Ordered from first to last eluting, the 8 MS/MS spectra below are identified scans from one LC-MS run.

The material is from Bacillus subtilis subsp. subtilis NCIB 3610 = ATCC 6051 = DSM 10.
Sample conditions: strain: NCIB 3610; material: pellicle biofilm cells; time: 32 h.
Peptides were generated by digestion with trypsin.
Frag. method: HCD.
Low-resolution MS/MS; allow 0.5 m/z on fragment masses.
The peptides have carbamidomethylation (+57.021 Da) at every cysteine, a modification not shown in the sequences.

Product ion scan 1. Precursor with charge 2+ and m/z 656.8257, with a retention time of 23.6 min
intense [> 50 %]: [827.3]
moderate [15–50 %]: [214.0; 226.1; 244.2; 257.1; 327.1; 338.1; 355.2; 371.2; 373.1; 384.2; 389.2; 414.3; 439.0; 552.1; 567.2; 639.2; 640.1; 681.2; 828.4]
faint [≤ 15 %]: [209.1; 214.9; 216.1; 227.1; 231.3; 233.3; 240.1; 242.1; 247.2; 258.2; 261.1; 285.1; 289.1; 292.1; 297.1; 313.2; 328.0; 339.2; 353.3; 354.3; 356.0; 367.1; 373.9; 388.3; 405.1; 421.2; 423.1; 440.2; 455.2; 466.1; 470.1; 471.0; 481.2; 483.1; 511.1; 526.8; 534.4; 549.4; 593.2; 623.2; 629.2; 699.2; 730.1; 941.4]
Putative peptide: ENEIPYKYEK
Confidence: 0.99
Lower-ranked matches: none in contention
Mods: none | Bond coverage: 6 of 9 | Measured neutral mass: 1311.637 Da | Residues the ladder does not order: E1-N2, Y8-K10
What each peak is:
b2-H2O	226.1
b2	244.2
b3-H2O	355.2
b3	373.1
y6++	414.3
y3-H2O	421.2
y3	439.0
y3 M+1	440.2
y4	567.2
y5	730.1
y6	827.3
y6 M+1	828.4

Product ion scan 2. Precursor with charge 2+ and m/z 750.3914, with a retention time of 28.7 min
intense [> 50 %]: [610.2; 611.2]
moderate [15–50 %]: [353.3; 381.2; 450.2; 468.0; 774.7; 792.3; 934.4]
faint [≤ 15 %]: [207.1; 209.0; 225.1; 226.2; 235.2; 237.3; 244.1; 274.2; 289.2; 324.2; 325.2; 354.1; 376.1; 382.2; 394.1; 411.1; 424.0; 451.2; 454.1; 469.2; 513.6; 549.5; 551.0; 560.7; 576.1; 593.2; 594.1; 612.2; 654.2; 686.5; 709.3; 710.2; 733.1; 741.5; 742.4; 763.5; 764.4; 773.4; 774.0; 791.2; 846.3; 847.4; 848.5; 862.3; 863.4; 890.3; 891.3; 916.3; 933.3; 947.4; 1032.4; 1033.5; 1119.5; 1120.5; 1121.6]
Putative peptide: (-17.03)-QIGVSVSHVPHSNR
Confidence: 0.99
Lower-ranked matches: none in contention
Mods: cyclisation to pyroglutamate on the N-terminus | Bond coverage: 9 of 13 | Measured neutral mass: 1498.768 Da | Residues the ladder does not order: Q1-I2, G3-V4, P10-H11, N13-R14
What each peak is:
b2-H2O	207.1
b2	225.1
y2	289.2
y3	376.1
b4	381.2
b4 M+1	382.2
b5-H2O	450.2
y10++	560.7
y5-NH3	593.2
y5	610.2
b7	654.2
y6	709.3
parent-H2O++	741.5
b8-H2O	773.4
b8	791.2
y7	846.3
b9	890.3
y8-NH3	916.3
y8	933.3
y9	1032.4
y10	1119.5

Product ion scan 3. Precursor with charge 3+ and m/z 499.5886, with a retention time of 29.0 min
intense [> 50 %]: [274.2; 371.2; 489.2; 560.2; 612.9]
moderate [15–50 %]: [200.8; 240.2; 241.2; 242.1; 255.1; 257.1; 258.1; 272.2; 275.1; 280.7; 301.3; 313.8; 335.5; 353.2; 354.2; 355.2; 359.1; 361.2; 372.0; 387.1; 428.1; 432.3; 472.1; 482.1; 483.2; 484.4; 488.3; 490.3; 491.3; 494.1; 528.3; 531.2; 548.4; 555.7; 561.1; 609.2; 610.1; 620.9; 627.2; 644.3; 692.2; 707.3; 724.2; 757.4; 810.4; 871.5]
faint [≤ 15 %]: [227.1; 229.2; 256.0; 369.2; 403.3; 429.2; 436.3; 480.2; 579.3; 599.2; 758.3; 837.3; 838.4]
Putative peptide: QQLQEYFAGERK
Confidence: 0.99
Lower-ranked matches: none in contention
Mods: none | Bond coverage: 6 of 11 | Measured neutral mass: 1495.744 Da | Residues the ladder does not order: L3-E5, E10-K12
What each peak is:
b2	257.1
y5++	280.7
b3-NH3	353.2
y3	432.3
b4-H2O	480.2
y4	489.2
y4 M+1	490.3
y5	560.2
y5 M+1	561.1
a5	599.2
b5-H2O	609.2
y10++	620.9
b5	627.2
y6	707.3

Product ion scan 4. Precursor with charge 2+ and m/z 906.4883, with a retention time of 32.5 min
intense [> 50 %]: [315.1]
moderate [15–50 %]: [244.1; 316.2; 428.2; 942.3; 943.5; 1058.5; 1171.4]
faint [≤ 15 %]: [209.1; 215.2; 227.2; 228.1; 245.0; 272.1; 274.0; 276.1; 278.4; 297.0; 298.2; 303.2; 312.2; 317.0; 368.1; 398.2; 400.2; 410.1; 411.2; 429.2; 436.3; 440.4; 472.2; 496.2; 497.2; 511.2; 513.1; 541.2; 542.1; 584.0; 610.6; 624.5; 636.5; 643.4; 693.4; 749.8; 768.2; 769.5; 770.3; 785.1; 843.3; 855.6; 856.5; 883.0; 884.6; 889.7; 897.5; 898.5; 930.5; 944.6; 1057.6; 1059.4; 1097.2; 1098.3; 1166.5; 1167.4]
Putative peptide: DQALITLDSSGTGLHKR
Confidence: 0.99
Lower-ranked matches: none in contention
Mods: none | Bond coverage: 10 of 16 | Measured neutral mass: 1810.962 Da | Residues the ladder does not order: D1-Q2, T6-L7, S10-T12, G13-L14, K16-R17
What each peak is:
b2-NH3	227.2
b2	244.1
b3-H2O	297.0
b3-NH3	298.2
y2	303.2
b3	315.1
a4	400.2
b4-H2O	410.1
b4-NH3	411.2
b4	428.2
b4 M+1	429.2
y3	440.4
b5	541.2
y5	610.6
y8	855.6
y9	942.3
y10	1057.6

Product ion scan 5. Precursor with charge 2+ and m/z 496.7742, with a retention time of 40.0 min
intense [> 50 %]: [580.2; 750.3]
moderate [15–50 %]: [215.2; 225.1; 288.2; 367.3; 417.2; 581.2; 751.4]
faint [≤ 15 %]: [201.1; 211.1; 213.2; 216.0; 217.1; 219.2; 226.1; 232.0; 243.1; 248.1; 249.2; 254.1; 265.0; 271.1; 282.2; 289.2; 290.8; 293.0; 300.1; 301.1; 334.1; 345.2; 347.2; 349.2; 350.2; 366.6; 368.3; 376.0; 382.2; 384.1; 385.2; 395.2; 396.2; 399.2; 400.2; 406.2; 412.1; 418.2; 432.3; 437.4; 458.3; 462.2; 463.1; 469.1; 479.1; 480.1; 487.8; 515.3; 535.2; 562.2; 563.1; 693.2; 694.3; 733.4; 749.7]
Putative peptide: ELGIYELR
Confidence: 0.99
Lower-ranked matches: none in contention
Mods: none | Bond coverage: 5 of 7 | Measured neutral mass: 991.534 Da | Residues the ladder does not order: E1-L2, L7-R8
What each peak is:
a2	215.2
b2-H2O	225.1
b2	243.1
y2-NH3	271.1
b3-H2O	282.2
y2	288.2
b3	300.1
a4	385.2
b4-H2O	395.2
b4-H2O M+1	396.2
y3-H2O	399.2
y3	417.2
y3 M+1	418.2
parent-H2O++	487.8
y4-H2O	562.2
y4	580.2
y4 M+1	581.2
y5	693.2
y5 M+1	694.3
y6-NH3	733.4
y6	750.3
y6 M+1	751.4

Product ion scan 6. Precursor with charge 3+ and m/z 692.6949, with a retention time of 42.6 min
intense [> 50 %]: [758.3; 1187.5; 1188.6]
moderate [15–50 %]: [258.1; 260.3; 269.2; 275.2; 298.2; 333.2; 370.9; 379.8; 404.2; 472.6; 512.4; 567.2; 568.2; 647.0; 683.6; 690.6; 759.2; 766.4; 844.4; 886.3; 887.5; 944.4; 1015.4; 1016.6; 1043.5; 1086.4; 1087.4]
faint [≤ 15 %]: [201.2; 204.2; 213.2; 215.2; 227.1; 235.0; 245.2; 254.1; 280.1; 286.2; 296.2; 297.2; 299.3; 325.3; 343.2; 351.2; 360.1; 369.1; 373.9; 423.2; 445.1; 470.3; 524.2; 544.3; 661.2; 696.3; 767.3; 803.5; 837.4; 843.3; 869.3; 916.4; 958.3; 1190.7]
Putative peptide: YPDREIVAVFQPHTFTR
Confidence: 0.90
Lower-ranked matches: none in contention
Mods: none | Bond coverage: 6 of 16 | Measured neutral mass: 2075.063 Da | Residues the ladder does not order: Y1-A8, P12-H13, F15-R17
What each peak is:
y6++	379.8
y3	423.2
b8++ or y12+++	472.6
y4	524.2
y9++	567.2
y5 or b5	661.2
y6	758.3
y6 M+1	759.2
y7	886.3
b8	944.4
b9	1043.5
b10	1190.7

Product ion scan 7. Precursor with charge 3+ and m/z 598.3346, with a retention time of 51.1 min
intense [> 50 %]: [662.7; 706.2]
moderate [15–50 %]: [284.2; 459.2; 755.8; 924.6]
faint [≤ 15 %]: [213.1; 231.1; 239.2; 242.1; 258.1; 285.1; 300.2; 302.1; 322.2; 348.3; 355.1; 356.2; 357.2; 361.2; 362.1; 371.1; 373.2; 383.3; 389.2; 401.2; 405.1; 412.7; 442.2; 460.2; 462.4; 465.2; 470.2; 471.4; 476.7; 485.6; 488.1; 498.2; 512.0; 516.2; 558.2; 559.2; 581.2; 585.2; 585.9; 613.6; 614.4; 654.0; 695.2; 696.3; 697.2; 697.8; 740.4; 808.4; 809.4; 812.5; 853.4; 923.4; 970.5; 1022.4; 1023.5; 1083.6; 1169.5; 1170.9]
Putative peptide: GLLVSPGFVDLHVHFR
Confidence: 0.99
Lower-ranked matches: none in contention
Mods: none | Bond coverage: 11 of 15 | Measured neutral mass: 1791.982 Da | Residues the ladder does not order: G1-L3, P6-G7, F15-R16
What each peak is:
b3	284.2
y2	322.2
b4	383.3
y3	459.2
y3 M+1	460.2
b5	470.2
y8++	512.0
y4	558.2
y4 M+1	559.2
y9++	585.2
y11++	662.7
y5	695.2
y12++	706.2
y13++	755.8
y6	808.4
y7	923.4
y8	1022.4
y9	1169.5

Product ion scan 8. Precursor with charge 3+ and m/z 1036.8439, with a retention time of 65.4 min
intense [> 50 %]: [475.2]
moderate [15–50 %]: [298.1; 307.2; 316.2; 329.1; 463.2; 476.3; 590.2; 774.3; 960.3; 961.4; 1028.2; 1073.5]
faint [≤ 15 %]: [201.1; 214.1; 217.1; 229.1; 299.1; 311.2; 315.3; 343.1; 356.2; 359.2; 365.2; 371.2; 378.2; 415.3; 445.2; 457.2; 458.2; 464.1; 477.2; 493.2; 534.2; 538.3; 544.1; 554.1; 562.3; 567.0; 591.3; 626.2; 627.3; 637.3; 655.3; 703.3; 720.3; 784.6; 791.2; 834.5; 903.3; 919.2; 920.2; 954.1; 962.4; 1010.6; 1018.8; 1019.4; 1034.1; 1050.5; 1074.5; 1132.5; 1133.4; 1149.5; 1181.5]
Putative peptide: DTVFVPIHWADAQNVNDLIGEALDPACK
Confidence: 0.99
Lower-ranked matches: none in contention
Mods: only the fixed ones | Bond coverage: 13 of 27 | Measured neutral mass: 3107.510 Da | Residues the ladder does not order: D1-T2, P6-L18, C27-K28
What each peak is:
b2	217.1
b3-H2O	298.1
y2	307.2
b3	316.2
y3	378.2
b4-H2O	445.2
y4-H2O	457.2
y4-NH3	458.2
b4	463.2
b4 M+1	464.1
y4	475.2
y4 M+1	476.3
b5	562.3
y5	590.2
y5 M+1	591.3
y6	703.3
y7	774.3
y8	903.3
y9	960.3
y9 M+1	961.4
b18++	1018.8
y10	1073.5
y10 M+1	1074.5